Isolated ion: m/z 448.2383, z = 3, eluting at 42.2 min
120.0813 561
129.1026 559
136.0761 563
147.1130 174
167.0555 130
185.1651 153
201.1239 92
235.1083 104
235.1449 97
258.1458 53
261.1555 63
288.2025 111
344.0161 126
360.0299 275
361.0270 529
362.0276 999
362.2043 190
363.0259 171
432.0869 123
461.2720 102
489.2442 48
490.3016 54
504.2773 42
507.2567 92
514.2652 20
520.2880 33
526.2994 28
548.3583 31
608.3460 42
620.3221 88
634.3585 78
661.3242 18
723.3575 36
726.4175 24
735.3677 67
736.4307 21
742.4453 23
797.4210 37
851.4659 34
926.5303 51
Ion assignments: 147.1130 is y1+; 261.1555 is y2+; 362.2043 is y3+; 461.2720 is y4+; 608.3460 is y5+; 507.2567 is b5+; 735.3677 is b7+; 129.1026 is y1-H2O+; 489.2442 is b5-H2O+; 120.0813 is imm. F; 136.0761 is imm. Y
Best hit: KYGASLDFVTNK [confident]
Calculated mass: 1341.6929 Da; Precursor mass error: +0.2 ppm; Share of listed intensity explained: 41%; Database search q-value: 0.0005; Protein match: Eukaryotic peptide chain release factor subunit 1 (PF3D7_0212300, O96203); Protein positions: 378-389; Protein's organism: Plasmodium falciparum; Precursor neutral mass: 1341.693 Da; Residues whose order the peaks leave open: K1-S5, L6-D7

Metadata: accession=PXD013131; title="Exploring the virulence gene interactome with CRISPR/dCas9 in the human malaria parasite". The sample material stems from Plasmodium falciparum 3D7. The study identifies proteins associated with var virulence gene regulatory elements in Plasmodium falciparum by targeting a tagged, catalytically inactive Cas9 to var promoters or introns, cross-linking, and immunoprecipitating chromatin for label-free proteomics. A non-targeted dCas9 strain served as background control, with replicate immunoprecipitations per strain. Conditions of this sample: strain: 3D7. Protease for the digest: trypsin. Acquisition: HCD on Q Exactive HF-X.